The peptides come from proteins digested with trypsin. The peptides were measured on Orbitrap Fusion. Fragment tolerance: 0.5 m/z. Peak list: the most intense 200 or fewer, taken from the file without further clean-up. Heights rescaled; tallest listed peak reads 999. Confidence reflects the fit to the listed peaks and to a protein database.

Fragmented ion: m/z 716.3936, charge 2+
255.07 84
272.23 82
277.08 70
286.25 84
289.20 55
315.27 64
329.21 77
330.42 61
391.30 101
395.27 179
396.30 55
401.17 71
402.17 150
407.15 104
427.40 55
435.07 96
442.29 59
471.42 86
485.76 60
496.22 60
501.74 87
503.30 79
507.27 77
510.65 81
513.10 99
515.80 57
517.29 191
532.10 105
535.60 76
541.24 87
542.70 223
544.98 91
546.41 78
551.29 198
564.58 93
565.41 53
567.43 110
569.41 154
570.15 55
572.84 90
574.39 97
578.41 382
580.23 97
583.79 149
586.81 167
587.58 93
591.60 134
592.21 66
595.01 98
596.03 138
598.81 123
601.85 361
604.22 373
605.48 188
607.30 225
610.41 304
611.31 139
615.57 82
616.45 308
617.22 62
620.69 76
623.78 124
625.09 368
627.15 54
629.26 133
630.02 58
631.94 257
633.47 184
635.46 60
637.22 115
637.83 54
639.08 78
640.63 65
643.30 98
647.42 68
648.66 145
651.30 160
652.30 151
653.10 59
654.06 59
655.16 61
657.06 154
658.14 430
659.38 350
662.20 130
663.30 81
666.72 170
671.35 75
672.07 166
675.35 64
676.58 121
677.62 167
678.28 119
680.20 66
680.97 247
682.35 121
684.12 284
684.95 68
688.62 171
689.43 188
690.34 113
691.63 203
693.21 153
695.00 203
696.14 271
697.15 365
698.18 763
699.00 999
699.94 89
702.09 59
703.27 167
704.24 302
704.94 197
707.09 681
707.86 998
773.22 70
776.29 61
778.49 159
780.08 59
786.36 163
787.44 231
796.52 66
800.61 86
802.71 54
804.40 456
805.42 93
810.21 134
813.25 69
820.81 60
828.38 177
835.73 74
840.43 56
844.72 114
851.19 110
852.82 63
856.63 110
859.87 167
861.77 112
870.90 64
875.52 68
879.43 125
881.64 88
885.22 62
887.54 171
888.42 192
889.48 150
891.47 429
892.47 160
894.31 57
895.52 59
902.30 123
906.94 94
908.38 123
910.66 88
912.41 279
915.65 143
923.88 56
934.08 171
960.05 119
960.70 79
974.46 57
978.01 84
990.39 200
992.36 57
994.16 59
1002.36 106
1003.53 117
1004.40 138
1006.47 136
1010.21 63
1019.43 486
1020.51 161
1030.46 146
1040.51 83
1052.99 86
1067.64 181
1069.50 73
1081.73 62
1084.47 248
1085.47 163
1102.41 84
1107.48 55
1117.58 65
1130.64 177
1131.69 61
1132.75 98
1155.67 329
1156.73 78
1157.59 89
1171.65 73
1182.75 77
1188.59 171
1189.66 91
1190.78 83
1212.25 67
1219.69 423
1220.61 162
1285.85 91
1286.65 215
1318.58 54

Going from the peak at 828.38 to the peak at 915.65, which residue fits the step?
The observed gap, 87.27, agrees with the residue mass of serine (S), 87.03.

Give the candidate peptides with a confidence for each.
LVSLQSSLSDINR [0.99]

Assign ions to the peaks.
289.20 y2
402.17 y3
517.29 y4
604.22 y5
804.40 y7
891.47 y8
1019.43 y9
1132.75 y10
1219.69 y11
1318.58 y12
541.24 b5
828.38 b8
915.65 b9
1030.46 b10
395.27 b4-H2O
272.23 a3
610.41 y11++ or b6-H2O
707.09 prec-H2O++
396.30 b4-H2O isotope
805.42 y7 isotope
892.47 y8 isotope
1020.51 y9 isotope
1220.61 y11 isotope

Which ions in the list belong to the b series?
b5, b8, b9 and b10.